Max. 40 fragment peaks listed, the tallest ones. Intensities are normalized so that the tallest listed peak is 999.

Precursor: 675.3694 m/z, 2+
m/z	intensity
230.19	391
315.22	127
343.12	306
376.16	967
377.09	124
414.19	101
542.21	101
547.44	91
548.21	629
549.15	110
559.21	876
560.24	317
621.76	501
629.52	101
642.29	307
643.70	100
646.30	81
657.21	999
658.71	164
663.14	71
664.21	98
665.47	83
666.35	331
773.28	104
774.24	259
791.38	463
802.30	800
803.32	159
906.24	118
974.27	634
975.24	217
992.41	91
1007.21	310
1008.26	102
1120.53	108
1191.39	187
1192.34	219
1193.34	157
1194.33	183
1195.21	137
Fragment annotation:
* 315.22 = a1
* 343.12 = b1
* 376.16 = y1
* 377.09 = y1 isotope
* 542.21 = b3-NH3
* 548.21 = y3
* 549.15 = y3 isotope
* 559.21 = b3
* 560.24 = b3 isotope
* 646.30 = y4-NH3
* 663.14 = y4
* 666.35 = precursor-H2O 2+
* 773.28 = y5-H2O
* 774.24 = y5-NH3
* 791.38 = y5
* 802.30 = b5
* 803.32 = b5 isotope
* 906.24 = y6
* 974.27 = b7
* 975.24 = b7 isotope
* 1007.21 = y7
* 1008.26 = y7 isotope
Best match: [TMT6plex]-ITDQDGDK[TMT6plex]
Chance of being right: 0.99
Modified residues: a TMT 6/10/11-plex tag on the N-terminus and a TMT 6/10/11-plex tag on K8; Molecular formula: C51[13C]8H98N12[15N]2O21; Monoisotopic mass: 1348.7240 Da; Precursor error: +0.2 ppm; Source protein: Sodium-coupled neutral amino acid symporter 1 (SLC38A1, Q9H2H9); Protein positions: 441-448; Species: Homo sapiens; Neutral mass: 1348.724 Da; Stretches of unproven order: G6-D7

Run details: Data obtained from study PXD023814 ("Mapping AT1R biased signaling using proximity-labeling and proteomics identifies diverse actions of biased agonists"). Species: Homo sapiens. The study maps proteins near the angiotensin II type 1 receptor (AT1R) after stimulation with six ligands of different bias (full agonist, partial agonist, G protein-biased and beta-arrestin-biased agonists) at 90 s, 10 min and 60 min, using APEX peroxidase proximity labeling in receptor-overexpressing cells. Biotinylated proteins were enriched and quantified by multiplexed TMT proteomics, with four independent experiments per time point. Sample conditions: material: cells (streptavidin-enriched proximity-labeled proteins); genotype: doxycycline-inducible AT1R-APEX overexpression; extract: biotin-streptavidin enrichment; method: TMT multiplexed labeling, Orbitrap. The protein sample was treated with trypsin for digestion. Fragmentation technique: CID. Low-resolution MS/MS; allow 0.5 m/z on fragment masses.